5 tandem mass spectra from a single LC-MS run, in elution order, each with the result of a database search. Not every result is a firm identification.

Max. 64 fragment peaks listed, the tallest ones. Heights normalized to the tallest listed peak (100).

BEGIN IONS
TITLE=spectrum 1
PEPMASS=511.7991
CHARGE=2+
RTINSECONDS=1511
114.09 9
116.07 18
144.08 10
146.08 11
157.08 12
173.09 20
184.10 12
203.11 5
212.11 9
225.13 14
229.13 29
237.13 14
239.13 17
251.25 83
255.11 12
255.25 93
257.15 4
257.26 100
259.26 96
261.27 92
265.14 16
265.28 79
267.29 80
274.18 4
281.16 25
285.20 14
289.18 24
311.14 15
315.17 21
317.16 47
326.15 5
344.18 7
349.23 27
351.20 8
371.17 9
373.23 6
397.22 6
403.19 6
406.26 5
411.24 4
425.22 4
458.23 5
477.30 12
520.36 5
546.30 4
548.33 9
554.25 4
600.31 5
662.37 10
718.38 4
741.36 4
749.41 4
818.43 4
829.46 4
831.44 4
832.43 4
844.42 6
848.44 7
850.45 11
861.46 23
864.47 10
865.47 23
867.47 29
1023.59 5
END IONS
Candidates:
1. [TMTpro]-TAANSVR - very likely, 90%
Modified residues: a TMTpro tag on the N-terminus | Backbone bonds with an ion: 5 of 6 | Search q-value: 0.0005 | Neutral mass: 1021.584 Da
Annotated peaks: 274.18 y2, 546.30 y5, 406.26 b1, 477.30 b2, 548.33 b3, 662.37 b4, 749.41 b5, 458.23 y4-NH3, 229.13 y4-H2O++, 265.14 y5-NH3++, 600.31 y6-NH3, 831.44 b6-NH3

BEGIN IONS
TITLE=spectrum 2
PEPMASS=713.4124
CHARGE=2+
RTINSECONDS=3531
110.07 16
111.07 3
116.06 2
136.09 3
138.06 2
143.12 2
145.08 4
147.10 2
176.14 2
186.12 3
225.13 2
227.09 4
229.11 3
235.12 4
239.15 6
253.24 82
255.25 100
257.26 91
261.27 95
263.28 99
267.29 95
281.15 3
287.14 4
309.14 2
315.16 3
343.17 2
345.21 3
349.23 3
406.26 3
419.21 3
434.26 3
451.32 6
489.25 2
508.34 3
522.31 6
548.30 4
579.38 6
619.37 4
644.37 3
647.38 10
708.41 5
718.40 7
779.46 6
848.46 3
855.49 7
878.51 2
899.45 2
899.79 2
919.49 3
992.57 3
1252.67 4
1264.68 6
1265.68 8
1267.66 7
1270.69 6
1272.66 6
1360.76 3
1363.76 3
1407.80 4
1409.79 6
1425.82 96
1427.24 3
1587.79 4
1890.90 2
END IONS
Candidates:
1. [TMTpro]-ENVAEAGK[TMTpro] - very likely, 90%
Modified residues: a TMTpro tag on the N-terminus and a TMTpro tag on K8 | Backbone bonds with an ion: 7 of 7 | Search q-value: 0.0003 | Neutral mass: 1424.810 Da
Annotated peaks: 451.32 y1, 508.34 y2, 579.38 y3, 708.41 y4, 779.46 y5, 878.51 y6, 992.57 y7, 434.26 b1, 548.30 b2, 647.38 b3, 718.40 b4, 406.26 a1, 619.37 a3, 1425.82 p

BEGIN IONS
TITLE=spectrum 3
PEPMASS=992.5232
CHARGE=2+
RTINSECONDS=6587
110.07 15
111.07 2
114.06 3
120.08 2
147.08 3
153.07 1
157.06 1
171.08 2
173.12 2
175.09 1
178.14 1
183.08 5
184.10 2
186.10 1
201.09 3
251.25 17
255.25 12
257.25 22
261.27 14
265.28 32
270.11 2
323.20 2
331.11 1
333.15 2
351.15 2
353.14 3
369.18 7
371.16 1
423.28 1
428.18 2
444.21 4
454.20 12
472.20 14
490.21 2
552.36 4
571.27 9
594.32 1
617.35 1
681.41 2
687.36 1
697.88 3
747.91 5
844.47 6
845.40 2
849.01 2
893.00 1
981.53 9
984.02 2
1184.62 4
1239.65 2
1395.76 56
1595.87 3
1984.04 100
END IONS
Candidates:
1. [Acetyl]-ASSTTVPLGFHYETK[TMTpro] - near certain, 99%
Modified residues: acetylation on the N-terminus and a TMTpro tag on K15 | Backbone bonds with an ion: 7 of 14 | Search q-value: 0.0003 | Neutral mass: 1983.032 Da
Annotated peaks: 681.41 y3, 844.47 y4, 981.53 y5, 1395.76 y9, 747.91 y10++, 1595.87 y11, 114.06 b1, 490.21 b5, 183.08 b2-H2O, 270.11 b3-H2O, 371.16 b4-H2O, 472.20 b5-H2O, 571.27 b6-H2O, 984.02 p-NH3++, 1984.04 p, 110.07 imm. H, 120.08 imm. F

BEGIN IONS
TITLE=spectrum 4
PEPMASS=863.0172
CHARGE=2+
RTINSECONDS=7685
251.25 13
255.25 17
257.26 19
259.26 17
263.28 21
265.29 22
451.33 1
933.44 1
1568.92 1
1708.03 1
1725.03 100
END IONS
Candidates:
1. [TMTpro]-LGEDESLLLK[TMTpro] - toss-up, 60%
Neutral mass: 1724.020 Da
Annotated peaks: 1725.03 p

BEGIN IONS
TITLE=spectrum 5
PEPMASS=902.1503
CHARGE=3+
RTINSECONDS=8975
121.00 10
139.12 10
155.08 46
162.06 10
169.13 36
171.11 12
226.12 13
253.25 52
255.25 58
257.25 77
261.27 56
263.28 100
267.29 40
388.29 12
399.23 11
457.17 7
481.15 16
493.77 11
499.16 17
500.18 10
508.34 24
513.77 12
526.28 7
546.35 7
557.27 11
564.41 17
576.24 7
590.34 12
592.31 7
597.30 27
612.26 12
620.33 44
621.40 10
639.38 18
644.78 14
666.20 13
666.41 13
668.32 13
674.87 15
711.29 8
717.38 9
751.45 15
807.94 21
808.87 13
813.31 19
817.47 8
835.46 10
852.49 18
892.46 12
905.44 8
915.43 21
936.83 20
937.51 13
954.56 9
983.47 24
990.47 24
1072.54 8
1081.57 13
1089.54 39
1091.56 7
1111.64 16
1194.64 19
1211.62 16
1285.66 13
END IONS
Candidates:
1. [TMTpro]-DAEPSEGVPVAPGIEEALMGK[TMTpro] - very likely, 90%
Modified residues: a TMTpro tag on the N-terminus and a TMTpro tag on K21 | Backbone bonds with an ion: 9 of 20 | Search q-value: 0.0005 | Neutral mass: 2703.429 Da
Annotated peaks: 508.34 y2, 639.38 y3, 1081.57 y7, 674.87 y10++, 620.33 b3, 717.38 b4, 990.47 b7, 1089.54 b8, 1285.66 b10, 915.43 b6-H2O

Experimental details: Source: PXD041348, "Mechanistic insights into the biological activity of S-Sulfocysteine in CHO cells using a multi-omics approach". Derived from Cricetulus griseus. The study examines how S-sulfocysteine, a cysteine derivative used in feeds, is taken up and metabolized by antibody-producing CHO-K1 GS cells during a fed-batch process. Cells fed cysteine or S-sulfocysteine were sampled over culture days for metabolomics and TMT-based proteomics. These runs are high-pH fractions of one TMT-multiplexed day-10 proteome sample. Conditions of this sample: run type: fraction series; strain: CHO-K1 GS; material: cells; extract: tryptic peptides, high pH reversed-phase fraction; fraction: fraction 2. The proteins had been digested by trypsin. Spectrometer: timsTOF Pro.